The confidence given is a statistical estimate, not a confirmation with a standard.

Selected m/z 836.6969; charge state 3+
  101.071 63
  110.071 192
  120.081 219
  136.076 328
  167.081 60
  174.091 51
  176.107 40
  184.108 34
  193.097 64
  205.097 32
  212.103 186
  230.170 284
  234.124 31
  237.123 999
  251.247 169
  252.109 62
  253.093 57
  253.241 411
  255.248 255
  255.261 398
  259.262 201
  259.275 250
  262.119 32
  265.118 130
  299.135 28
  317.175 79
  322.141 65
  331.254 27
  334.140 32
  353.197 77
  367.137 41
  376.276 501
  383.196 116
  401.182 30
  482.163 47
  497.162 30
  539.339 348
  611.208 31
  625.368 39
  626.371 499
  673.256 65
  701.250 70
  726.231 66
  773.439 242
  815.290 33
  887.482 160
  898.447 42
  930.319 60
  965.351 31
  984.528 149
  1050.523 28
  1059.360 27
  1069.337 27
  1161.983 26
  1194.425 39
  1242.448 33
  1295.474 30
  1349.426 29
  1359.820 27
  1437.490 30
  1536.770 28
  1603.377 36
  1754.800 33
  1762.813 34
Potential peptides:
1. TYGFEDDHNDENSPNFSYK[TMT6plex] (confidence 99%)
PTMs: a TMT 6/10/11-plex tag on K19
Calculated monoisotopic mass: 2507.0716 Da
Explained intensity: 60%
Fragment ions: 110.071: immonium H, 120.081: immonium F, 136.076: immonium Y, 184.108: int PN-CO, 205.097: int GF, 212.103: int PN, 230.170: intact tag, 234.124: int NF-CO, 237.123: a2, 252.109: int HN, 253.093: int DH, 262.119: int NF, 265.118: b2, 299.135: int NSP, 322.141: b3, 334.140: int GFE, 367.137: int DHN, 376.276: y1, 482.163: int DDHN, 497.162: int EDDH, 539.339: y2, 626.371: y3, 773.439: y4, 887.482: y5, 984.528: y6, 1194.425: b10

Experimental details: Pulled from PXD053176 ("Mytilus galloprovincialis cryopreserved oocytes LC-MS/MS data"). Species sampled: Mytilus galloprovincialis. Sample details: material: oocytes; multiplexed conditions: seawater control, DMSO 1.5 M, ethylene glycol 1.5 M, each cryoprotectant with flash freezing or monitored slow freezing; fraction: 1. Proteolysis was carried out with trypsin. MS/MS acquired on LTQ Orbitrap Elite.